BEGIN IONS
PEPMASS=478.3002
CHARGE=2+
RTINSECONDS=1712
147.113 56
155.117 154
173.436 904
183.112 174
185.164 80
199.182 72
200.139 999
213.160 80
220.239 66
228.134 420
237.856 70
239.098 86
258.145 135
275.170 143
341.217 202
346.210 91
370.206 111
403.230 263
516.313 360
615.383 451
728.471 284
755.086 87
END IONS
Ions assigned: y1 = 147.113, internal LV-28 = 185.164, a2 = 200.139, internal LV = 213.160, b2 = 228.134, y2-17 = 258.145, y2 = 275.170, b3 = 341.217, y3 = 346.210, internal LGAQ = 370.206, y4 = 403.230, y5 = 516.313, y6 = 615.383, y7 = 728.471
Proposed peptides:
- NLLVLGAQK - 99%
Mods: none | Monoisotopic mass: 954.5862 Da | Precursor error: -0.4 ppm | Explained intensity: 69% | Bonds covered: 7 of 8 | From protein: Rna-binding protein (CD630_13110, W8W0T8) | Taxon: Clostridioides difficile | Measured neutral mass: 954.586 Da | Order not fixed by the main ion series: N1-L2

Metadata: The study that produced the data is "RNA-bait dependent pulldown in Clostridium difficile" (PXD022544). Origin (species): Clostridioides difficile 630. Bait RNAs coupled to adaptor-biotin streptavidin Dynabeads M-270; lysate applied, washed, eluted with LDS sample buffer; LC-MS/MS on Orbitrap Fusion. Recorded for this sample: strain: 630; material: cell lysate; extract: RNA-bait pull-down eluate (streptavidin beads). The protein sample was treated with trypsin for digestion. Instrument: Orbitrap Fusion, HCD.